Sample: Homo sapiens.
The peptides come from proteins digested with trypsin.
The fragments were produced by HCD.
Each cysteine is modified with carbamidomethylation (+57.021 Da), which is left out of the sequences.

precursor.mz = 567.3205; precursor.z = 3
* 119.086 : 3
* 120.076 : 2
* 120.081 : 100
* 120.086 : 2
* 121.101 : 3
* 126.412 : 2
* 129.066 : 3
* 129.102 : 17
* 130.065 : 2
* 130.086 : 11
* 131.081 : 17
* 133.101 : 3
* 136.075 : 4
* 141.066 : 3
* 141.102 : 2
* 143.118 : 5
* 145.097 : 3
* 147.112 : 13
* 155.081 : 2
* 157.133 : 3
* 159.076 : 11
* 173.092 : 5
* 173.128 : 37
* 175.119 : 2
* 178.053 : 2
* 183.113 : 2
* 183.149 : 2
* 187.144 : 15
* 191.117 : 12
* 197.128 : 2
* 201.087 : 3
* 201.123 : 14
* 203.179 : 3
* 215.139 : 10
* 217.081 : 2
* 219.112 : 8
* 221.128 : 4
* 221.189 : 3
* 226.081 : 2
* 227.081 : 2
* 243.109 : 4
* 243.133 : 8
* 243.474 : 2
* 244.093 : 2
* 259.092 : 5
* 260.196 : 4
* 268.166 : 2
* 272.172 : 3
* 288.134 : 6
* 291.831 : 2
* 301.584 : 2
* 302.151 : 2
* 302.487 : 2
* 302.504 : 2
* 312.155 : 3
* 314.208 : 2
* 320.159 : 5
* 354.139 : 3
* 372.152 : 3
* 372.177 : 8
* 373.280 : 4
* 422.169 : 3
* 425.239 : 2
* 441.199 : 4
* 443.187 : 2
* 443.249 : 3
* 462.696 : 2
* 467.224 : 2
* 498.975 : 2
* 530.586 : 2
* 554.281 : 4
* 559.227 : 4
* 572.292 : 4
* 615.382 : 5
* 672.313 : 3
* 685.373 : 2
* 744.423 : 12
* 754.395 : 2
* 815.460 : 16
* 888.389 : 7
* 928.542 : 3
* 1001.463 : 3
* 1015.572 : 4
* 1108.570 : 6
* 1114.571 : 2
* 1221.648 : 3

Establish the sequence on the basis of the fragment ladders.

With m/z 567.3205 and charge 3+, the precursor has a neutral mass of 1698.940 Da.

Series: y; read from: C-terminus; start: water plus a proton (19.018):
y1 147.112: +128.094 = K
y2 260.196: +113.084 = L/I
y3 373.280: +113.084 = L/I
y5 615.382: +242.102 = a gap (could be N + Q, in either order)
y6 744.423: +129.041 = E
y7 815.460: +71.037 = A
y8 928.542: +113.082 = L/I
y9 1015.572: +87.030 = S
MH+ exceeds the last y ion by 684.37, corresponding to an open gap

b series, N-terminal residue first, counted from a proton (1.007):
b2 201.123: +200.116 = a gap (could be L/I + S, or T + V, in either order)
b3 314.208: +113.085 = L/I
b4 443.249: +129.041 = E
b5 572.292: +129.043 = E
b6 685.373: +113.081 = L/I

What the steps support is [200.116 Da]LEELSLAE[242.102 Da]LLK; they leave the rest open. Any L could be I.

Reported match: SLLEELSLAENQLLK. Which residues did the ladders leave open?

200.116 Da is SL, whose residues add up to 200.116.
242.102 Da is NQ, whose residues add up to 242.102.
Peptide mass: 1698.940 Da (calculated).

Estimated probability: 99%
Peak identities:
  129.102 y1-H2O
  130.086 y1-NH3
  147.112 y1
  173.128 a2
  183.113 b2-H2O
  187.144 y3++
  201.123 b2
  260.196 y2
  314.208 b3
  354.139 internal ENQ-H2O
  372.152 internal ENQ
  372.177 internal LEE
  373.280 y3
  425.239 b4-H2O
  443.187 internal AENQ
  443.249 b4
  554.281 b5-H2O
  572.292 b5
  615.382 y5
  685.373 b6
  744.423 y6
  754.395 b7-H2O
  815.460 y7
  928.542 y8
  1015.572 y9